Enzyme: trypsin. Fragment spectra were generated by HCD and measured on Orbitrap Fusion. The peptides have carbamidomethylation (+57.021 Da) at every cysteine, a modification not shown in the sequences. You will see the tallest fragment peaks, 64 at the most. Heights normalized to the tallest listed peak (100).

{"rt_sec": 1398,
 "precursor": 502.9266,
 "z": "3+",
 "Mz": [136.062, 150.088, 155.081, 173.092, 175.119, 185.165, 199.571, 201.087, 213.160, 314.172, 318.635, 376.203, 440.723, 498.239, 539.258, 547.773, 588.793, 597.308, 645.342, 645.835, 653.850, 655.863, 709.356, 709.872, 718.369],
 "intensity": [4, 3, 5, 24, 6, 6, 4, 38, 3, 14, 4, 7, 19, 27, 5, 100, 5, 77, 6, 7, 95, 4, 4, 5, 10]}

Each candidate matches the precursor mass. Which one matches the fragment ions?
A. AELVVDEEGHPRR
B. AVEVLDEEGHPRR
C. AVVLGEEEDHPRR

Choice A (AELVVDEEGHPRR). A count of matched b and y ions gives 10 for A, 5 for B and 2 for C.

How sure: 0.99
Peaks accounted for:
- 173.09: a2
- 175.12: y1
- 185.17: int(LV-CO)
- 201.09: b2
- 213.16: int(LV)
- 314.17: b3
- 376.20: y6++
- 440.72: y7++
- 498.24: y8++
- 539.26: y9-NH3++
- 547.77: y9++
- 588.79: y10-NH3++
- 597.31: y10++
- 645.34: y11-NH3++
- 653.85: y11++
- 709.36: y12-H2O++
- 718.37: y12++